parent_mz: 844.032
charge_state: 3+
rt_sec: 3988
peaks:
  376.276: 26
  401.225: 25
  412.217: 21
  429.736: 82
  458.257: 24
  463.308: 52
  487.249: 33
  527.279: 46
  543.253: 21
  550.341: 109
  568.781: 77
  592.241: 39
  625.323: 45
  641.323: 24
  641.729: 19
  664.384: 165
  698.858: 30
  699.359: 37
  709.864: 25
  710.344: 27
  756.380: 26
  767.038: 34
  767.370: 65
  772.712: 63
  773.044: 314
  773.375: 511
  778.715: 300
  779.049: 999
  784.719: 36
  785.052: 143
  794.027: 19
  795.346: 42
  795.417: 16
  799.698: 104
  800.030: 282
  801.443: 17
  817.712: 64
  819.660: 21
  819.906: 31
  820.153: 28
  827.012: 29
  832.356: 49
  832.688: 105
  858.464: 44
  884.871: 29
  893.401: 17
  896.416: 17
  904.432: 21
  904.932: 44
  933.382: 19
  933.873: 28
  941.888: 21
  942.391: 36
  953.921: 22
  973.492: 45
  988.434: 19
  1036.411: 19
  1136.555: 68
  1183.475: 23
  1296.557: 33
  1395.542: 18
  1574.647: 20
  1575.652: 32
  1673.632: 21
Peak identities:
664.384  y4+
550.341  y3+
429.736  y6++
568.781  y8++
1136.555  y8+
463.308  y2+
527.279  b3-H3PO4+
973.492  y7+
625.323  y9++
904.932  y14-H3PO4++ isotope
858.464  y6+
699.359  y10++ isotope
942.391  b14-H3PO4++ isotope
1296.557  b9-H3PO4+
487.249  y7++
1575.652  b11-H3PO4+ isotope
698.858  y10++
884.871  b13-H3PO4++
376.276  y1+
401.225  y5++
641.323  b4-H3PO4+
458.257  b2+
1183.475  b8-H3PO4+
941.888  b14-H3PO4++
904.432  y14-H3PO4++
1574.647  b11-H3PO4+
1036.411  b7-H3PO4+
801.443  y5+
Candidate: [+229.1629]-NNS[+79.9663]NS[+79.9663]NNFIYDGHNSSK[+229.1629] (99%)
Modified residues: a TMT 6/10/11-plex tag on the N-terminus, phosphorylation on S3, phosphorylation on S5 and a TMT 6/10/11-plex tag on K17; Formula: C94[13C]8H156N28[15N]2O41P2; Calculated mass: 2529.0729 Da; Explained intensity: 25%; Protein match: non-specific serine/threonine protein kinase (PF3D7_0302100, O77306); Location: 878-894; Organism: Plasmodium falciparum; Order not fixed by the main ion series: N1-N2, S3-N7

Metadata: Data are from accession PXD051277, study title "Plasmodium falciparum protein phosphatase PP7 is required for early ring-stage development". The biological material was derived from Plasmodium falciparum 3D7. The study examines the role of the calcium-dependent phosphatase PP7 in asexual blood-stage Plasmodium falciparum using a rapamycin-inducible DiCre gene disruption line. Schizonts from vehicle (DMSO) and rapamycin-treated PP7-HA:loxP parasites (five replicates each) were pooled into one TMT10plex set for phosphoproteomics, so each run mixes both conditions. The sample: strain: 3D7 DiCre PP7-HA:loxP; material: schizonts (saponin-lysed parasite pellet); medium: RPMI 1640 with Albumax II in human erythrocytes; extract: SMOAC phosphopeptide enrichment, basic reversed-phase fractionation; tmt channels: vehicle (DMSO) vs rapamycin-induced PP7 disruption, 5 each; fraction: fraction 4. Protein cleavage by trypsin. Data were collected with CID fragmentation on Orbitrap Eclipse.